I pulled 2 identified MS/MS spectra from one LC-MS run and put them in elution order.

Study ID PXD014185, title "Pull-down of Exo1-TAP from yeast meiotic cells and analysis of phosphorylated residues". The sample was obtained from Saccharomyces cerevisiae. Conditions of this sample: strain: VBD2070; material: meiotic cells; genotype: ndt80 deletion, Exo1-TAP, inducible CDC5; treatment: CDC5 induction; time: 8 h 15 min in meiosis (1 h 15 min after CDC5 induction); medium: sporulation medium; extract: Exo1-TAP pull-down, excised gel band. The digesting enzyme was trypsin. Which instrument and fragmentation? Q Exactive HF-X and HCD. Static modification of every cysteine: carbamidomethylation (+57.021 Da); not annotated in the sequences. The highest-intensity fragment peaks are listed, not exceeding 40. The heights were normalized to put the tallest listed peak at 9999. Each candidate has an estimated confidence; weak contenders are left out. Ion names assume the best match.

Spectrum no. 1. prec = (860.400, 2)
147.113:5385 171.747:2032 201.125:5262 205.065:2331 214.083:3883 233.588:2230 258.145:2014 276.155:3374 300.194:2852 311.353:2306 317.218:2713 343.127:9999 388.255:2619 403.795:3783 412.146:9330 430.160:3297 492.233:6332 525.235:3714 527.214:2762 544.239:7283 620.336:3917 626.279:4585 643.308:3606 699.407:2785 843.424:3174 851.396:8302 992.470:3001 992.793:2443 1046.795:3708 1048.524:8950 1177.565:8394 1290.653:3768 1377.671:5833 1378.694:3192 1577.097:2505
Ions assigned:
mz,ion
343.127,b3
412.146,b4-H2O
1048.524,y9
1177.565,y10
851.396,parent-H2O++
492.233,y4
1377.671,y12
147.113,y1
201.125,int. SL
620.336,y5
214.083,b2
1290.653,y11
525.235,b5-H2O
276.155,y2
430.160,b4
258.145,y2-H2O
Possible peptides:
1. [+42.0106]-NGESLEGEEIKSEEK - 0.90
PTMs: acetylation on the N-terminus
Molecular formula: C70H114N18O32
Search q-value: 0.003
Taxon: Saccharomyces cerevisiae
Observed mass: 1718.785 Da
Stretches of unproven order: N1-G2, G7-I10, S12-E13

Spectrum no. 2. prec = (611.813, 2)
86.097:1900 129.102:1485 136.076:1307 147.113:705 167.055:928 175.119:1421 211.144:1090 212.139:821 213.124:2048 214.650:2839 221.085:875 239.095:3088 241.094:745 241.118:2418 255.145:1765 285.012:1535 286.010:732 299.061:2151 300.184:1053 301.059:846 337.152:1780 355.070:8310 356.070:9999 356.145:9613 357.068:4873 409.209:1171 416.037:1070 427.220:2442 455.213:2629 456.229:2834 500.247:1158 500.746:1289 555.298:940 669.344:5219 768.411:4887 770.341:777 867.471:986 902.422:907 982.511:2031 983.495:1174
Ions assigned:
mz,ion
356.145,b3
669.344,y6
768.411,y7
456.229,y4
455.213,b4
427.220,a4
241.118,b2
213.124,a2
982.511,y9
175.119,y1
867.471,y8
555.298,y5
Possible peptides:
1. [+26.0157]-VDDVVNVSGHR - 0.85
PTMs: an acetaldehyde adduct on the N-terminus
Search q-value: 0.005
Observed mass: 1221.611 Da
Stretches of unproven order: V1-D2, S8-H10